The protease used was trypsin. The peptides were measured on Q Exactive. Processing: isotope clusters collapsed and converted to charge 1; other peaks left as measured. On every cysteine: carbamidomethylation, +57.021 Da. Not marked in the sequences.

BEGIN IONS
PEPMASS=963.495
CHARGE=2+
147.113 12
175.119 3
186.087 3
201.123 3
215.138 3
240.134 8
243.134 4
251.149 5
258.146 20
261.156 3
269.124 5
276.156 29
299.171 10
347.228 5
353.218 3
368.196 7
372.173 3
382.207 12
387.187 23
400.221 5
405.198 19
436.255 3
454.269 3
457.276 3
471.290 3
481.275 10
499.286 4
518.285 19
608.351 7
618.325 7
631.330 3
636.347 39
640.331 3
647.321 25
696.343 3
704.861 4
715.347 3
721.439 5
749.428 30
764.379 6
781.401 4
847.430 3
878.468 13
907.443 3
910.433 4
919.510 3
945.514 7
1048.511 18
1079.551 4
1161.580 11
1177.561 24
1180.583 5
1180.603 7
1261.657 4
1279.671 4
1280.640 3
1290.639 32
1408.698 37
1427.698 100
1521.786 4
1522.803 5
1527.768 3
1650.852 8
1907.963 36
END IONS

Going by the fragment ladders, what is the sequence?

Taking the precursor at m/z 963.495 with its charge of 2+, we get a neutral mass of 1924.975 Da.

y series, C-terminal residue first, counted from water plus a proton (19.018):
y1 147.113: +128.095 = K
y2 276.156: +129.043 = E
y3 405.198: +129.042 = E
y4 518.285: +113.087 = L/I
y5 647.321: +129.036 = E
y7 847.430: +200.109 = a gap consistent with L/I + S, or T + V
y9 1048.511: +201.081 = a gap consistent with N + S
y10 1177.561: +129.050 = E
y11 1290.639: +113.078 = L/I
y12 1427.698: +137.059 = H
Final y -> MH+: 498.28 = residues not identified by this step

b ladder, read from the N-terminal end, beginning with a proton (1.007):
b? 299.171: +298.164 = residues not identified by this step
b? 400.221: +101.050 = T
b? 499.286: +99.065 = V
b? 636.347: +137.061 = H
b? 749.428: +113.081 = L/I
b? 878.468: +129.040 = E
b? 1079.551: +201.083 = a gap consistent with N + S
b? 1180.603: +101.052 = T
b? 1279.671: +99.068 = V
b? 1408.698: +129.027 = E
b? 1521.786: +113.088 = L/I
Last b -> MH+ - H2O (whole peptide): 386.19 = residues not identified by this step

These singly charged ions give only part of the sequence: [298.164 Da]TVHLE[201.083 Da]TVELEEK. Each L may be isoleucine.

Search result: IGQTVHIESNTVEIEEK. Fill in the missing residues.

IGQ accounts for the 298.164 gap (calc. 298.164).
SN accounts for the 201.083 gap (calc. 201.075).
Its calculated mass is 1924.974 Da, and the precursor gives 1924.975.

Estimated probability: 99%
Peaks accounted for: 147.11 = y1; 186.09 = int GQ; 201.12 = int TV; 215.14 = int IE-CO; 243.13 = int IE; 251.15 = int HI; 258.15 = y2-H2O; 276.16 = y2; 299.17 = b3; 372.17 = int EIE; 382.21 = b4-H2O; 387.19 = y3-H2O; 400.22 = b4; 405.20 = y3; 471.29 = a5; 481.28 = b5-H2O; 499.29 = b5; 518.29 = y4; 608.35 = a6; 618.33 = b6-H2O; 631.33 = b12-H2O++; 636.35 = b6; 640.33 = b12++; 647.32 = y5; 696.34 = b13-NH3++; 704.86 = b13++; 721.44 = a7; 749.43 = b7; 847.43 = y7; 878.47 = b8; 1048.51 = y9; 1079.55 = b10; 1177.56 = y10; 1180.60 = b11; 1261.66 = b12-H2O; 1279.67 = b12; 1290.64 = y11; 1408.70 = b13; 1427.70 = y12; 1521.79 = b14; 1650.85 = b15